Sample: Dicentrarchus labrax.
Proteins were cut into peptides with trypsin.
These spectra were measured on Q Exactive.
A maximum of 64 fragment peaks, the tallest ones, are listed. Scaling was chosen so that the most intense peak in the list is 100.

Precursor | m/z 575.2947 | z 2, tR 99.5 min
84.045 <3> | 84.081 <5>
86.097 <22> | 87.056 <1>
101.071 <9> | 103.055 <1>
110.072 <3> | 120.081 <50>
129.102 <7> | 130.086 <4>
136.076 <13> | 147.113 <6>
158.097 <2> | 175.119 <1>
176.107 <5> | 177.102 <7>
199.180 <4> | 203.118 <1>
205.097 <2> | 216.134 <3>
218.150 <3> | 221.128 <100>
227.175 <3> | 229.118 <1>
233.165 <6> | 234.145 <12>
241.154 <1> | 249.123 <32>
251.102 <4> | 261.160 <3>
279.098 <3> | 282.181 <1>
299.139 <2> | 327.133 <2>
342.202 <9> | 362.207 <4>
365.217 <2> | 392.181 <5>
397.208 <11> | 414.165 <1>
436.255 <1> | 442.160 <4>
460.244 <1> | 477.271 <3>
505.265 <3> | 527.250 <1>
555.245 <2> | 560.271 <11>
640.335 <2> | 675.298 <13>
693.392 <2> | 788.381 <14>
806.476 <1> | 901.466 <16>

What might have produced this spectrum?
TFLLDYYSK
Reliability: confident, 99%

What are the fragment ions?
[(147.11, "y1"), (234.15, "y2"), (397.21, "y3"), (560.27, "y4"), (675.30, "y5"), (788.38, "y6"), (901.47, "y7"), (249.12, "b2"), (362.21, "b3"), (129.10, "y1-H2O"), (130.09, "y1-NH3"), (216.13, "y2-H2O"), (221.13, "a2"), (199.18, "int. LL-CO"), (227.18, "int. LL"), (229.12, "int. LD"), (233.17, "int. FL-CO"), (251.10, "int. YS"), (261.16, "int. FL"), (279.10, "int. DY"), (299.14, "int. YY-CO"), (327.13, "int. YY"), (342.20, "int. LLD"), (392.18, "int. LDY"), (414.17, "int. YYS"), (442.16, "int. DYY"), (505.27, "int. LLDY"), (555.25, "int. LDYY"), (84.08, "immonium K-NH3"), (86.10, "immonium L/I"), (120.08, "immonium F"), (136.08, "immonium Y")]

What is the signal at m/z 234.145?
Ion y2 is the peak at m/z 234.145: the last 2 residues (SK), charge 1+.

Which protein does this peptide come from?
Sorting nexin 5 (A0A8C4DFI5), residues 267 to 275 (other genes whose proteins hold it: 8).

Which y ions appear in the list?
y1, y2, y3, y4, y5, y6 and y7.

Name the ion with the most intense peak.
Ion a2 is the peak at m/z 221.128: the first 2 residues (TF), charge 1+, minus CO.